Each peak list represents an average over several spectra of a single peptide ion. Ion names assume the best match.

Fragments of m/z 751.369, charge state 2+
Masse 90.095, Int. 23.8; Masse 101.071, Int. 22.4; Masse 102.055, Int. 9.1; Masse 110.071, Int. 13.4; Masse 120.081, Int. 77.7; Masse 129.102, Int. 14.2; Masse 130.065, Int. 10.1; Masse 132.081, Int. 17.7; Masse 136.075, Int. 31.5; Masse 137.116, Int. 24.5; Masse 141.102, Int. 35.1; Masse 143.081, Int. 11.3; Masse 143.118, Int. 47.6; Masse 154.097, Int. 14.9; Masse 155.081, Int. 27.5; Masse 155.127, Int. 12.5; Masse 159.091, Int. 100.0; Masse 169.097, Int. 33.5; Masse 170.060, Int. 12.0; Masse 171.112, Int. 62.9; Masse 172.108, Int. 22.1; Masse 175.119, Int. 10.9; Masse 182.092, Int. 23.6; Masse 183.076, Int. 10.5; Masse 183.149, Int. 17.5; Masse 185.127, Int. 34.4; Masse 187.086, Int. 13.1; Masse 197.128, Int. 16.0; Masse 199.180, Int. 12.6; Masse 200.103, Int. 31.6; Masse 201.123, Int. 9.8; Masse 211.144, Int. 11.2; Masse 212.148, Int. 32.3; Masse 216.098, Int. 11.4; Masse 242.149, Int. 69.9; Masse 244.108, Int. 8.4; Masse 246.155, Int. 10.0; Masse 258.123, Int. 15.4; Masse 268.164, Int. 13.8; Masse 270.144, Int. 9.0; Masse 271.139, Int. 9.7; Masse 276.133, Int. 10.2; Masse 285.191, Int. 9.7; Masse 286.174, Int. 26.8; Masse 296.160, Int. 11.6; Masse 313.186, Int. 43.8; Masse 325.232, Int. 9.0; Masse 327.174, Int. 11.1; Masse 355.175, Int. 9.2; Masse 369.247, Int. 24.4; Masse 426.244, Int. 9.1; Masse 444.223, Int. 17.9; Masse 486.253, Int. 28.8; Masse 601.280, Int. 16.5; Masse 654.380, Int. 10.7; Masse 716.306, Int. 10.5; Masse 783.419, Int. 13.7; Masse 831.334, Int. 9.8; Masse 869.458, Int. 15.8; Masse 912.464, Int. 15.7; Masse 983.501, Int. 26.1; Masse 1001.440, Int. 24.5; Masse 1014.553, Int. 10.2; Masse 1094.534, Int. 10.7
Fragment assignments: 101.071 Q immonium, 102.055 E immonium, 120.081 F immonium, 159.091 W immonium, 185.127 y1, 187.086 b2-H2O, 369.247 y3, 654.380 y6, 783.419 y7, 831.334 b7-NH3, 912.464 y8, 983.501 y9, 1001.440 b9-NH3, 1094.534 y10-NH3
Candidate peptides:
1. FGWQAEEAVDIAR[Label:13C(6)15N(4)]: 99%
Modified residues: a heavy SILAC label on R13 | Formula: C61[13C]6H98N14[15N]4O21 | Monoisotopic mass: 1500.7237 Da | Backbone bonds with an ion: 6 of 12

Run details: Material from Escherichia coli was analysed. Peptide fragmentation: HCD.